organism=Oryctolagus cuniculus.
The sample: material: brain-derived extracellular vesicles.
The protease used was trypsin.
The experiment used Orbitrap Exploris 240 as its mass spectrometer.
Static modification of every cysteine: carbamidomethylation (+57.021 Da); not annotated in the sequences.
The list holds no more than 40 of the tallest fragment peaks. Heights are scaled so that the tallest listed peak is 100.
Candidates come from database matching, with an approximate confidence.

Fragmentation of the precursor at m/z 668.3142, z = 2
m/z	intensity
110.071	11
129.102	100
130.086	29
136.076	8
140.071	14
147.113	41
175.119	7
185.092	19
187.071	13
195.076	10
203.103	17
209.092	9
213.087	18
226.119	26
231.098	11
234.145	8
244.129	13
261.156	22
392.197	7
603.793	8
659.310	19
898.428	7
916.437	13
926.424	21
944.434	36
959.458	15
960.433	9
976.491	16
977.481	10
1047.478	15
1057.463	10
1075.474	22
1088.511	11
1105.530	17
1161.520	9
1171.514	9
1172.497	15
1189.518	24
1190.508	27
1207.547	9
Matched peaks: 147.113 (y1 +K), 261.156 (y2 +N), 392.197 (y3 +M), 976.491 (y8), 1105.530 (y9 +E), 603.793 (y10²⁺ +T), 231.098 (b2 +ET), 944.434 (b8), 1075.474 (b9 +M), 1189.518 (b10 +N), 129.102 (y1-H2O), 130.086 (y1-NH3), 244.129 (y2-NH3), 959.458 (y8-NH3), 1088.511 (y9-NH3), 213.087 (b2-H2O), 926.424 (b8-H2O), 1057.463 (b9-H2O), 1171.514 (b10-H2O), 1172.497 (b10-NH3), 203.103 (a2), 916.437 (a8), 1047.478 (a9), 1161.520 (a10), 659.310 (precursor-H2O²⁺), 187.071 (internal-EG)
Best hit: ETEGLREEMNK
Match confidence: confident
Mods: none
Chemical formula: C53H90N16O22S
Mass error: +0.2 ppm
Explained intensity: 75%
Bonds covered: 6 of 10
Neutral mass: 1334.614 Da
Order not shown by the fragments: G4-E8